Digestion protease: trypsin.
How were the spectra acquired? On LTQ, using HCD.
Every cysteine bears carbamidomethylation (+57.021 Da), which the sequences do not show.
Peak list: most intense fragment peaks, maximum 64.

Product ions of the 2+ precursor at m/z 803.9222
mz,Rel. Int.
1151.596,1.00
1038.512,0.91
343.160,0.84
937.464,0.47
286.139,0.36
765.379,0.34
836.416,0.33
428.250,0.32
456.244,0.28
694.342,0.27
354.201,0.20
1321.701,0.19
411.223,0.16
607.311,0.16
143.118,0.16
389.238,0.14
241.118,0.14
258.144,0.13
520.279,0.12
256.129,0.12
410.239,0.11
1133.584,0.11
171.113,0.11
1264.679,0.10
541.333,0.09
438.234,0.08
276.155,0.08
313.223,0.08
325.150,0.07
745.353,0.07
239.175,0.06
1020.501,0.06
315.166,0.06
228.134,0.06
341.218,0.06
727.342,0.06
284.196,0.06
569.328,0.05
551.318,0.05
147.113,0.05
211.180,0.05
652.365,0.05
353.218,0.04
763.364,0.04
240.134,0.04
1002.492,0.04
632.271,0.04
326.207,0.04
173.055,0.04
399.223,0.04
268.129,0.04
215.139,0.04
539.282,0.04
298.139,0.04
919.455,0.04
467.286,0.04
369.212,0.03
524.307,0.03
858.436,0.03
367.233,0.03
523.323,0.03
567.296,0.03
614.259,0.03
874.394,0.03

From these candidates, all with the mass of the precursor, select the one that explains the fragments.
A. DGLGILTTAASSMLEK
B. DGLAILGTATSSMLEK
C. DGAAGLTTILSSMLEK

The answer is DGLGILTTAASSMLEK, option A. Matched b and y ions per candidate: 18 for A, 9 for B and 7 for C.

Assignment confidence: confident
Fragment assignments: 147.113: y1 | 276.155: y2 | 389.238: y3 | 520.279: y4 | 607.311: y5 | 694.342: y6 | 765.379: y7 | 836.416: y8 | 937.464: y9 | 1038.512: y10 | 1151.596: y11 | 1264.679: y12 | 1321.701: y13 | 173.055: b2 | 286.139: b3 | 343.160: b4 | 456.244: b5 | 569.328: b6 | 919.455: y9-H2O | 1020.501: y10-H2O | 1133.584: y11-H2O | 567.296: y11-H2O++ | 268.129: b3-H2O | 325.150: b4-H2O | 438.234: b5-H2O | 551.318: b6-H2O | 652.365: b7-H2O | 258.144: a3 | 315.166: a4 | 428.250: a5 | 541.333: a6 | 143.118: internal GL-CO | 171.113: internal GL | 215.139: internal LT | 228.134: internal GLG | 284.196: internal LGI | 341.218: internal GLGI